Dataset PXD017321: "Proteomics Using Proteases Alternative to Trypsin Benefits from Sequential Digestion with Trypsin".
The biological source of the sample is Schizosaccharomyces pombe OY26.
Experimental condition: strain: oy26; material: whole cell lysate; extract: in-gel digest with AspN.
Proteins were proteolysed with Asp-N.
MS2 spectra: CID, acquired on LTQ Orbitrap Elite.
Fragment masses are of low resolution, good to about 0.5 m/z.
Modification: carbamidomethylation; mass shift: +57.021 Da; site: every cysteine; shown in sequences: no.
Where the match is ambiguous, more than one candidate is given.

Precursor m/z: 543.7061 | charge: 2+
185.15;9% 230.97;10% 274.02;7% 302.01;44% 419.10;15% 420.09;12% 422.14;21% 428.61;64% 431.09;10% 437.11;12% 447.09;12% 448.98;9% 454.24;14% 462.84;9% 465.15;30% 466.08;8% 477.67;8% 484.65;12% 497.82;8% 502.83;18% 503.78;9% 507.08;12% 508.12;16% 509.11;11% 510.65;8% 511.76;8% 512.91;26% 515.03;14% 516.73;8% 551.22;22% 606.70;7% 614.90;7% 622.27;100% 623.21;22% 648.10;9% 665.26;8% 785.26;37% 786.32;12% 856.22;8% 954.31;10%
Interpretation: DDAYAEKCN(deam)
Chance of being right: 99%
Modified residues: deamidation on N9
Formula: C43H63N11O20S
Precursor error: +0.5 ppm
Intensity explained: 62%
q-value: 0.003
Protein match: Pyruvate kinase (pyk1, Q10208)
Position in protein: 121-129
Taxon: Schizosaccharomyces pombe
Order not fixed by the main ion series: K7-N9
Peak annotations:
* 230.97 = b2
* 274.02 = a3
* 302.01 = b3
* 422.14 = y3
* 428.61 = y7^2+
* 437.11 = a4
* 447.09 = b4-18
* 465.15 = b4
* 466.08 = b4 isotope
* 551.22 = y4
* 622.27 = y5
* 623.21 = y5 isotope
* 665.26 = b6
* 785.26 = y6
* 786.32 = y6 isotope
* 856.22 = y7
* 954.31 = y8-17